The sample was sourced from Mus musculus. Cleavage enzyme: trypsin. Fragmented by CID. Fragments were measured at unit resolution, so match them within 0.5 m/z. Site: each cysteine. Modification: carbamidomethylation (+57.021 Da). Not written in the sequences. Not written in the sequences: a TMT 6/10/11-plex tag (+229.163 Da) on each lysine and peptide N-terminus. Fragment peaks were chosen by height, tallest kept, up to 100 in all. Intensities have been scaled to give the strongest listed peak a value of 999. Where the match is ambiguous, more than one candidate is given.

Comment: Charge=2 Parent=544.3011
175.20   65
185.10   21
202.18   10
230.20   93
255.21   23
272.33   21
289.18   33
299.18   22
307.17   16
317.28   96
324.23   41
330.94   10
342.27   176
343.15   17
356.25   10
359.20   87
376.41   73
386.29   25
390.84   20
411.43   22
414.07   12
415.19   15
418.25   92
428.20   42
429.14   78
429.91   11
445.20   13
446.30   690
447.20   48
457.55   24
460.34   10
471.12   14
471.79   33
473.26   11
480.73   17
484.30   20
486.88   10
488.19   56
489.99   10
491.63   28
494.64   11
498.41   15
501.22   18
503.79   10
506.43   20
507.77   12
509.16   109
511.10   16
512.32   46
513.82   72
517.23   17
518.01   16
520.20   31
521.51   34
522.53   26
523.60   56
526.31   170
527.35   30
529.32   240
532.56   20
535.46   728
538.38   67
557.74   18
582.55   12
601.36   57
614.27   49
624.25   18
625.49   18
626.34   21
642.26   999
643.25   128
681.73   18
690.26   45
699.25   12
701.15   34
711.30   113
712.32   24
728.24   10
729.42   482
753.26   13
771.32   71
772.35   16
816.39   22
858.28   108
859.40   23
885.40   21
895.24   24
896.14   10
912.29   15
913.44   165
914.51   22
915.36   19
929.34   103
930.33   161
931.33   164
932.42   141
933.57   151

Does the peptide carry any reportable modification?
No.

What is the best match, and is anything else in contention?
1) SEPVSPSR (good)

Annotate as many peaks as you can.
- y6, 642.26
- p-H2O²⁺, 535.46
- y4 or b2, 446.30
- b5, 729.42
- y3-NH3, 342.27
- b3-NH3, 526.31
- b7, 913.44
- y6 13C, 643.25
- b5-H2O, 711.30
- b1, 317.28
- a2, 418.25
- y3, 359.20
- y7, 771.32
- y1, 175.20
- a1, 289.18
- b5-H2O 13C, 712.32
- b7 13C, 914.51
- y7 13C, 772.35

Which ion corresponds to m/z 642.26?
It is y6 at m/z 642.26: the last 6 residues (PVSPSR), charge 1+.